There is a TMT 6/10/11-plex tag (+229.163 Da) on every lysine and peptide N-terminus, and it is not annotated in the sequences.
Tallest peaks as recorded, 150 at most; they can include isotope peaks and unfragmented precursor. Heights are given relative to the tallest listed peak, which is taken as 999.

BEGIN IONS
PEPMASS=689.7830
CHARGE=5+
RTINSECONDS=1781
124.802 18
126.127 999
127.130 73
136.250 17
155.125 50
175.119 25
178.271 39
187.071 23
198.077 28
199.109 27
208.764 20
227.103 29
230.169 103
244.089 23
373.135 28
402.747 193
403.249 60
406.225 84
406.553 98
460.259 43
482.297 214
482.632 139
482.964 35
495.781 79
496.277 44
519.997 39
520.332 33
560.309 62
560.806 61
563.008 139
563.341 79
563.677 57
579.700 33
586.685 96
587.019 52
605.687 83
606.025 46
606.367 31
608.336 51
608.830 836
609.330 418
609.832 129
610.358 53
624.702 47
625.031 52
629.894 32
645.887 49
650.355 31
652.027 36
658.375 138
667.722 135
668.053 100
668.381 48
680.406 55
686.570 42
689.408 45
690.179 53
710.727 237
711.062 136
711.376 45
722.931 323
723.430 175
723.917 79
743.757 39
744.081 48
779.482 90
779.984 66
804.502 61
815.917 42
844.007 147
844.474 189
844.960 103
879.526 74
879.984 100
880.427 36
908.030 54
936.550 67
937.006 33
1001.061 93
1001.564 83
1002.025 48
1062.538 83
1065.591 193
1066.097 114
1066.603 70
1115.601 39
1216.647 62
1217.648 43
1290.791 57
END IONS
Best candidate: KKGQEADLEAGGEEVPEAN[+0.9840]GSAGKR, very strong, 98%
Mods: deamidation on N19
Molecular formula: C135[13C]16H250N36[15N]4O50
Calculated monoisotopic mass: 3443.8668 Da
Precursor mass error: +3.4 ppm
Matched intensity: 79%
Bonds covered: 14 of 24
From protein: Cell growth-regulating nucleolar protein (LYAR, Q9NX58)
Protein's organism: Homo sapiens
Precursor neutral mass: 3443.879 Da
Fragment assignments: reporter at 126.127; reporter at 127.130; y1 at 175.119; internal AD at 187.071; internal PE-CO at 199.109; internal PE at 227.103; internal GGEE at 373.135; y6(2+) at 402.747; y6(2+) isotope at 403.249; y10(3+) at 406.225; y7(2+) at 460.259; b7(3+) at 482.297; b7(3+) isotope at 482.632; b7(3+) 2nd isotope at 482.964; y8(2+) at 495.781; b8(3+) at 519.997; b8(3+) isotope at 520.332; y9(2+) at 560.309; y9(2+) isotope at 560.806; b9(3+) at 563.008; b9(3+) isotope at 563.341; b9(3+) 2nd isotope at 563.677; b10(3+) at 586.685; b10(3+) isotope at 587.019; b11(3+) at 605.687; b11(3+) isotope at 606.025; y10(2+) at 608.830; y10(2+) isotope at 609.330; y10(2+) 2nd isotope at 609.832; b12(3+) at 624.702; b12(3+) isotope at 625.031; y11(2+) at 658.375; b13(3+) at 667.722; b13(3+) isotope at 668.053; b14(3+) at 710.727; b14(3+) isotope at 711.062; b7(2+) at 722.931; b7(2+) isotope at 723.430; b15(3+) at 743.757; b8(2+) at 779.482; b8(2+) isotope at 779.984; y6 at 804.502; y14(2+) at 815.917; b9(2+) at 844.007; b10(2+) at 879.526; b11(2+) at 908.030; b12(2+) at 936.550; b13(2+) at 1001.061; b13(2+) isotope at 1001.564; b14(2+) at 1065.591; b14(2+) isotope at 1066.097; b14(2+) 2nd isotope at 1066.603; y10 at 1216.647; y10 isotope at 1217.648

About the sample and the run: Species listed for the study: Homo sapiens and Rattus norvegicus. Proteins were proteolysed with Arg-C. Spectra were recorded on Orbitrap Fusion Lumos using HCD fragmentation.